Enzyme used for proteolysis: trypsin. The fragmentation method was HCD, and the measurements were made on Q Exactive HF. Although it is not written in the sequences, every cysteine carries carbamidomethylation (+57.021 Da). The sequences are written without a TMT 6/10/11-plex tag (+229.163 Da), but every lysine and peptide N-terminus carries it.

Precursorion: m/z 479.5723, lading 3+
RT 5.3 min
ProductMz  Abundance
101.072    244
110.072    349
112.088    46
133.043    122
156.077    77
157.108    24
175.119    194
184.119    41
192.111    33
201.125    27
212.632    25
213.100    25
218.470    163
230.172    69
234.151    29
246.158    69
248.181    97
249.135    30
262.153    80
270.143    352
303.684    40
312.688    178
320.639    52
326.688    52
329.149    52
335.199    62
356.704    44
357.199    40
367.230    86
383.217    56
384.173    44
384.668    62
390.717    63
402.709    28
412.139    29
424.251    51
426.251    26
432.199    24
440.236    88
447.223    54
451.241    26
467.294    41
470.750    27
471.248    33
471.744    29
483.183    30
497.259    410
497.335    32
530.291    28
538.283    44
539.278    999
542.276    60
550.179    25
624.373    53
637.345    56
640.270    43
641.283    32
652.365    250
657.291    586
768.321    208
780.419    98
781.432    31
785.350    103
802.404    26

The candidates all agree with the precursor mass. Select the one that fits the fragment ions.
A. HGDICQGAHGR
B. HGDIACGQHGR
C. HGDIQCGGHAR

Candidate C. Series b and y, matched ions: 13 for A, 12 for B and 20 for C.

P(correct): 99%
Matched peaks: b3+ = 539.28 | y6+ = 657.29 | y5+ = 497.26 | b3++ = 270.14 | Imm-H = 110.07 | b4+ = 652.37 | Imm-Q = 101.07 | y7-NH3+ = 768.32 | y1+ = 175.12 | Imm-C(cam) = 133.04 | y7+ = 785.35 | b5+ = 780.42 | y4+ = 440.24 | b1+ = 367.23 | cleaved tag = 230.17 | y2+ = 246.16 | b5++ = 390.72 | y7-NH3++ = 384.67 | y3+ = 383.22 | a4+ = 624.37 | b4++ = 326.69 | y6++ = 329.15 | y6-NH3++ = 320.64 | b2+ = 424.25 | Imm-R-NH3 = 112.09 | y6-NH3+ = 640.27 | b1++ = 184.12 | y3++ = 192.11 | y5++ = 249.14 | int(CGGH) = 412.14 | b2++ = 212.63 | y1-H2O+ = 157.11